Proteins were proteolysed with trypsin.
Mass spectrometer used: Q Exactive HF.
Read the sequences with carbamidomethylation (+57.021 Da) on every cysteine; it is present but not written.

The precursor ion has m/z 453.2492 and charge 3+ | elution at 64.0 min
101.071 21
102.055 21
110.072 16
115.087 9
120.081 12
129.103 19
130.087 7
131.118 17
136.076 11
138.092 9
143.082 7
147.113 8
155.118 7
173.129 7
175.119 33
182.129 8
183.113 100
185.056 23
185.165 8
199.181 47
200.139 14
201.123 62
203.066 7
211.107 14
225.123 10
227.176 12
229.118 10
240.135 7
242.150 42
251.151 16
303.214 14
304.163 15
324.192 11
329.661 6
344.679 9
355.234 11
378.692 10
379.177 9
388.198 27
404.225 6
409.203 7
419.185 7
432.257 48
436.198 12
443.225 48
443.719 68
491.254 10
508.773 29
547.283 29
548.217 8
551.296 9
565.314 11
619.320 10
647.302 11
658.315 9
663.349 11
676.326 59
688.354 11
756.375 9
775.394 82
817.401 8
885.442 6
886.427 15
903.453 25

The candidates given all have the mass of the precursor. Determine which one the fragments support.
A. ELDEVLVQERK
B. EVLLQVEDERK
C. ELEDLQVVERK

B, EVLLQVEDERK.

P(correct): 99%
Fragment annotation:
Q immonium	101.071
a_1	102.055
y_1-H2O	129.103
y_1-NH3	130.087
y_1	147.113
int LL-CO	199.181
a_2	201.123
b_2-H2O	211.107
int LL	227.176
b_2	229.118
int LQ	242.150
y_2	303.214
b_3-H2O	324.192
y_5-H2O++	329.661
int LLQ	355.234
y_6++	388.198
y_3	432.257
y_7-H2O++	443.225
y_7-NH3++	443.719
y_8++	508.773
y_4	547.283
y_9++	565.314
y_5-H2O	658.315
y_5	676.326
y_6	775.394
y_7-H2O	885.442
y_7-NH3	886.427
y_7	903.453